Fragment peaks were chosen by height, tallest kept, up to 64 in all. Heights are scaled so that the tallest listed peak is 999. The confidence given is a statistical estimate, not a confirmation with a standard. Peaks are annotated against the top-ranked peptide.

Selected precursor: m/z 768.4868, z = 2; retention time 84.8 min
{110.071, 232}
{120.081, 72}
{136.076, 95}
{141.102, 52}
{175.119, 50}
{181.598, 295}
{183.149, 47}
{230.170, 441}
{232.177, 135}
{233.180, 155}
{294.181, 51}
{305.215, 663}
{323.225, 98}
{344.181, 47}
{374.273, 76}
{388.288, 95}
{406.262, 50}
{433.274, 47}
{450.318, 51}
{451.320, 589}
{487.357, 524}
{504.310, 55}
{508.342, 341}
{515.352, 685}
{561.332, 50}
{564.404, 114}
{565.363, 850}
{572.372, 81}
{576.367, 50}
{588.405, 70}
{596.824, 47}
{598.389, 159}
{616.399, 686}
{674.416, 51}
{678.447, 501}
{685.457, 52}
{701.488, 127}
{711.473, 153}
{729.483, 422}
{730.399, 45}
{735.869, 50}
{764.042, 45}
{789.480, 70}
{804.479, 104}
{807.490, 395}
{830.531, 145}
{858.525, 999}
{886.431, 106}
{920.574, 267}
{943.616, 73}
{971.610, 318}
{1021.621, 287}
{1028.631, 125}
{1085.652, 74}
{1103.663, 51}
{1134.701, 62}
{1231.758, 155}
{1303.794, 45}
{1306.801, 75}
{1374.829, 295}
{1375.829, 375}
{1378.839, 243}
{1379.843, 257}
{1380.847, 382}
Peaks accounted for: {"tag ion": 305.215, "TLE internal": 344.181, "a1": 374.273, "y1": 451.320, "a2": 487.357, "y2": 508.342, "b2": 515.352, "y3": 565.363, "a3": 588.405, "b3-18": 598.389, "b3": 616.399, "y4": 678.447, "a4": 701.488, "b4-18": 711.473, "b4": 729.483, "y5-18": 789.480, "y5": 807.490, "a5": 830.531, "b5": 858.525, "y6": 920.574, "a6": 943.616, "b6": 971.610, "y7": 1021.621, "b7": 1028.631, "b8": 1085.652, "y8": 1134.701}
Rank 1: [TMTpro]-PITLELGGK[TMTpro] 99%
Modified residues: a TMTpro tag on the N-terminus and a TMTpro tag on K9
Molecular formula: C58[13C]14H124N12[15N]4O19
Theoretical neutral mass: 1534.9580 Da
Share of listed intensity explained: 65%
Bonds covered: 8 of 8
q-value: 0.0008
Observed mass: 1534.959 Da
Stretches of unproven order: none

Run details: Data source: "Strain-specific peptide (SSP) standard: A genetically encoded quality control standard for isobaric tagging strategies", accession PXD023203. The biological material was derived from Mus musculus. Conditions of this sample: material: liver; mixed channels: liver from 8 mouse strains (129S1/SvImJ, A/J, C57BL/6J, CAST/EiJ, NOD/ShiLtJ, NZO/HlLtJ, PWK/PhJ, WSB/EiJ). Proteins were digested with trypsin. Spectra were acquired by HCD fragmentation; the instrument was Orbitrap Eclipse.